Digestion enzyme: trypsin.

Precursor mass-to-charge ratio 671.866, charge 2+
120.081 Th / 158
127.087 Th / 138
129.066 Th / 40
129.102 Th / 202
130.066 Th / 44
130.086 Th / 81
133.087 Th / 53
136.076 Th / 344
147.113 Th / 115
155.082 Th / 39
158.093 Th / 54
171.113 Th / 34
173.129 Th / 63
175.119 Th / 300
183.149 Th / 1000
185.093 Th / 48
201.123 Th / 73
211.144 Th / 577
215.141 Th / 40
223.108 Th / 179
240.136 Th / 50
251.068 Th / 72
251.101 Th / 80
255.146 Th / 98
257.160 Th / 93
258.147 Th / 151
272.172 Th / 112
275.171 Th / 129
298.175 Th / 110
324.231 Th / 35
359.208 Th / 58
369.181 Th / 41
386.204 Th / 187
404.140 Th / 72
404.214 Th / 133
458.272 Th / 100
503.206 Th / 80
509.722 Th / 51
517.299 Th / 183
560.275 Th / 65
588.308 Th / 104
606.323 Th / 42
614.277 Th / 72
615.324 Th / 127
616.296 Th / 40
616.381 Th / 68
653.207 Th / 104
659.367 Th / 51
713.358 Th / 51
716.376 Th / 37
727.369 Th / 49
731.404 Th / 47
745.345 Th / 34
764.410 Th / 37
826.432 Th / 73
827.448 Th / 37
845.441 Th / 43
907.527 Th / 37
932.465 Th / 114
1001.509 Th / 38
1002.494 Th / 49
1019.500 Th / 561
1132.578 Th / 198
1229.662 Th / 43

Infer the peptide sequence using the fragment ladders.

The precursor ion at m/z 671.866 carries charge 2+, so its neutral mass is 1341.717 Da.

y series | from C-terminus | start H2O + H+ (19.018):
y1 147.113: +128.095 = K
y2 275.171: +128.058 = Q
y3 404.214: +129.043 = E
y4 517.299: +113.085 = L/I
y6 731.404: +214.105 = perhaps D + V (order unknown)
y7 845.441: +114.037 = N
y8 932.465: +87.024 = S
y9 1019.500: +87.035 = S
y10 1132.578: +113.078 = L/I
Remaining mass between the last y ion and MH+: 210.15 = perhaps L/I + P (order unknown)

b ladder, starting at 1.007 for a proton, read from the N-terminus:
b2 211.144: +210.137 = perhaps L/I + P (order unknown)
b3 324.231: +113.087 = L/I
b 727.369: +403.138 = a gap that this step does not resolve
b 826.432: +99.063 = V

Given the precursor mass, the b ion at 727.369 and the y ion at 731.404 break bonds that are 115.04 apart: D

Sequence with mass gaps: {210.137}LSSNDVLEQK. I and L are not distinguished.

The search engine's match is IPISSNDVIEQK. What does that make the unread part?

IP accounts for the 210.137 gap (calc. 210.137).
Its calculated mass is 1341.714 Da, and the precursor gives 1341.717.

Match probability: 99%
Explained peaks: 129.10 is y1-H2O, 130.09 is y1-NH3, 147.11 is y1, 173.13 is int IS-CO, 183.15 is a2, 201.12 is int IS, 211.14 is b2, 257.16 is y2-H2O, 258.15 is y2-NH3, 275.17 is y2, 298.18 is int PIS, 324.23 is b3, 386.20 is y3-H2O, 404.14 is int SSND, 404.21 is y3, 517.30 is y4, 606.32 is y11-H2O^2+, 614.28 is int PISSND, 615.32 is y11^2+, 727.37 is b7, 731.40 is y6, 826.43 is b8, 845.44 is y7, 932.47 is y8, 1001.51 is y9-H2O, 1002.49 is y9-NH3, 1019.50 is y9, 1132.58 is y10